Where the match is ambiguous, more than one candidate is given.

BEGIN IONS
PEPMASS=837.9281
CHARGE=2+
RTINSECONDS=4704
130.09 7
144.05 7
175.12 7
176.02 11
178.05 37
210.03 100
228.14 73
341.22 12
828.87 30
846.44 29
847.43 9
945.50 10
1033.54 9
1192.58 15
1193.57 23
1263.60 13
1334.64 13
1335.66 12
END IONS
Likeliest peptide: LNIAAC[+57.0215]SVGGAQSALDK - very likely
Theoretical neutral mass: 1673.8407 Da
Bonds covered: 6 of 16
Order taken from the database: L1-N2, C6-S7, G9-K17
Annotated peaks:
* 846.44 = y9
* 945.50 = y10
* 1192.58 = y12
* 1263.60 = y13
* 1334.64 = y14
* 228.14 = b2
* 341.22 = b3
* 130.09 = y1-NH3

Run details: The protein sample was treated with trypsin for digestion. For these measurements the instrument was Q Exactive.